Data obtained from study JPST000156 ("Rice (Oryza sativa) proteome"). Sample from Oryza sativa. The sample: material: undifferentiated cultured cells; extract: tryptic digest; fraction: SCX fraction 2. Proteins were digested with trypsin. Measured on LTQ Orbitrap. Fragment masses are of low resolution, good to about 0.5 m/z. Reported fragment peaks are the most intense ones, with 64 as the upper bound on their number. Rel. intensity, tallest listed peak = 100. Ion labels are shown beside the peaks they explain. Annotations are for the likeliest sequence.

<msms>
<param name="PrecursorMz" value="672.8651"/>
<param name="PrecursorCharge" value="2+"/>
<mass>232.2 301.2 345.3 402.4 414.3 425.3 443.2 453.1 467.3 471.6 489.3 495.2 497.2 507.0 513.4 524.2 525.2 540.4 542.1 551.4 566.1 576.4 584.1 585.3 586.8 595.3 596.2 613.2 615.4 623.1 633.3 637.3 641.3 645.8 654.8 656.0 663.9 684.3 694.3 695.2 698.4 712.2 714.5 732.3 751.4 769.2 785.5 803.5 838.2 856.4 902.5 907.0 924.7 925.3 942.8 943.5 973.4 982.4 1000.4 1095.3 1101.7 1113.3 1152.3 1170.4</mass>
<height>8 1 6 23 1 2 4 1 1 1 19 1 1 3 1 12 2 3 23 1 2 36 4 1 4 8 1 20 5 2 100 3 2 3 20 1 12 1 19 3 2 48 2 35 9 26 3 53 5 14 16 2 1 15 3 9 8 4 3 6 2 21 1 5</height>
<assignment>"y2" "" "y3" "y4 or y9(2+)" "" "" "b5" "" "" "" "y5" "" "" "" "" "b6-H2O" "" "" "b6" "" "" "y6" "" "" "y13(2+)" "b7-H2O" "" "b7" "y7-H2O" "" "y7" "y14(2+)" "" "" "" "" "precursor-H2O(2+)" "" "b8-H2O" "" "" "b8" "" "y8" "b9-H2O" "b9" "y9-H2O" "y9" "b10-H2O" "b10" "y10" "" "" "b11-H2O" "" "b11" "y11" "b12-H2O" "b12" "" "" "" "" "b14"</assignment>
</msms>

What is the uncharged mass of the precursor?
1343.716 Da, i.e. (m/z − 1.00728) × 2.

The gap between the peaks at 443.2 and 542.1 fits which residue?
A residue mass of 99.1, that of valine (V), matches the observed gap of 98.9.

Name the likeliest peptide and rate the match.
1. ATAQAVAVGSSGLGR, secure, 99%